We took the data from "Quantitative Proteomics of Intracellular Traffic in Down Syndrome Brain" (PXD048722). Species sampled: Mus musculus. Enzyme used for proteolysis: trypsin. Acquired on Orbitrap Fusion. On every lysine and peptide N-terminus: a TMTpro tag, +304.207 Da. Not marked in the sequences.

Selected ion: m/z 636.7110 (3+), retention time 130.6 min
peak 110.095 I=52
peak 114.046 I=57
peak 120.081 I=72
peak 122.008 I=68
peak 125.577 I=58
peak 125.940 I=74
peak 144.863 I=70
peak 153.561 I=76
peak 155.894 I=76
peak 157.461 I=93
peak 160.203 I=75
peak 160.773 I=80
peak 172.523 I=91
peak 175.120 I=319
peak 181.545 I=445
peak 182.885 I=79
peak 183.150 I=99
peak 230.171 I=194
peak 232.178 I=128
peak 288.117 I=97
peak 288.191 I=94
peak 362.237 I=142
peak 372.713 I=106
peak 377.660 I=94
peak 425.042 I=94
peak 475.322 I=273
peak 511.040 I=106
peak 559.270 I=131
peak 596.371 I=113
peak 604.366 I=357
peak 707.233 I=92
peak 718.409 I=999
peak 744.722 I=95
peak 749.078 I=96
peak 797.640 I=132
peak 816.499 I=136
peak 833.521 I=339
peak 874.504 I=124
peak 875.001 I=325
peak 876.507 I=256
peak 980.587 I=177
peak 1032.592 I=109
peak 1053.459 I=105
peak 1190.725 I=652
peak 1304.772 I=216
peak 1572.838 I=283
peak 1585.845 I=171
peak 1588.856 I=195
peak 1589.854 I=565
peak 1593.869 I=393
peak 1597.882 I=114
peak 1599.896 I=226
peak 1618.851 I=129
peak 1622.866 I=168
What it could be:
1. GLENPLFPKER 99%
Calculated monoisotopic mass: 1907.1126 Da | Mass error: -0.7 ppm | Cleavages seen: 7 of 10 | Order not shown by the fragments: P5-L6, P8-E10
Peak identities: 718.409 b4, 1190.725 y7, 604.366 b3, 833.521 y4, 175.120 y1, 475.322 b2, 1304.772 y8, 980.587 y5, 362.237 b1, 816.499 y4-17, 120.081 immonium F